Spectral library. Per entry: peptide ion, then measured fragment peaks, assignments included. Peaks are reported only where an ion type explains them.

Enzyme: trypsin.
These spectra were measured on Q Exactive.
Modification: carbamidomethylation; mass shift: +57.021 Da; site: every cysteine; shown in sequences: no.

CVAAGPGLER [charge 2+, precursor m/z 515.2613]
72.082 | 12 (immonium V)
84.045 | 1 (immonium E-H2O)
86.097 | 8 (immonium L/I)
112.087 | 1 (immonium R-NH3)
115.087 | 1 (int(AA-CO))
133.043 | 15 (a1+)
143.082 | 2 (int(AA))
155.082 | 1 (int(GP))
171.113 | 1 (int(VA))
175.119 | 12 (y1+)
232.112 | 100 (a2+)
242.096 | 1 (b2-H2O+)
260.107 | 28 (b2+)
304.162 | 2 (y2+)
331.143 | 17 (b3+)
474.268 | 2 (y4+)
554.294 | 2 (y5-NH3+)
571.321 | 9 (y5+)
611.315 | 3 (y6-NH3+)
628.342 | 21 (y6+)
682.353 | 1 (y7-NH3+)
699.379 | 19 (y7+)
770.417 | 60 (y8+)
869.485 | 3 (y9+)
Match confidence: 0.99

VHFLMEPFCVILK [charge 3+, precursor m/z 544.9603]
120.081 | 42 (immonium F)
129.103 | 28 (y1-H2O+)
130.087 | 36 (y1-NH3+)
133.043 | 10 (immonium C(cam))
147.113 | 42 (y1+)
217.134 | 22 (int(PF-CO))
232.112 | 10 (int(CV-CO))
237.135 | 65 (b2+)
242.187 | 5 (y2-H2O+)
245.129 | 6 (int(PF))
260.106 | 23 (int(CV))
260.197 | 26 (y2+)
261.090 | 7 (int(ME))
285.135 | 11 (int(HF))
373.190 | 19 (int(CVI))
373.281 | 8 (y3+)
384.203 | 100 (b3+)
405.160 | 24 (int(PFC))
407.175 | 20 (int(FCV))
472.350 | 8 (y4+)
497.288 | 32 (b4+)
504.228 | 31 (int(PFCV))
617.311 | 11 (int(PFCVI))
628.327 | 30 (b5+)
632.380 | 27 (y5+)
757.370 | 10 (b6+)
779.449 | 22 (y6+)
876.501 | 29 (y7+)
Match confidence: 0.99

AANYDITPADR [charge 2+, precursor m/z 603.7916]
86.097 | 42 (immonium L/I)
87.056 | 85 (immonium N)
115.087 | 39 (a2+)
136.076 | 36 (immonium Y)
143.082 | 65 (b2+)
175.119 | 86 (y1+)
186.088 | 9 (int(AN))
250.119 | 39 (int(NY-CO))
257.125 | 45 (b3+)
278.115 | 12 (int(NY))
441.210 | 7 (y4-NH3+)
458.237 | 53 (y4+)
559.285 | 65 (y5+)
672.370 | 51 (y6+)
787.396 | 100 (y7+)
950.458 | 28 (y8+)
1064.502 | 12 (y9+)
Match confidence: 0.99

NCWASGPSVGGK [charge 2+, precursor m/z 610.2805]
87.056 | 34 (a1+)
115.051 | 19 (int(GG))
129.103 | 22 (y1-H2O+)
133.043 | 11 (immonium C(cam))
147.113 | 28 (y1+)
159.092 | 77 (immonium W)
247.086 | 20 (a2+)
258.054 | 12 (b2-NH3+)
261.156 | 50 (y3+)
275.081 | 100 (b2+)
360.224 | 11 (y4+)
461.160 | 30 (b3+)
544.310 | 23 (y6+)
601.331 | 53 (y7+)
688.363 | 68 (y8+)
759.399 | 89 (y9+)
945.481 | 61 (y10+)
Match confidence: 0.99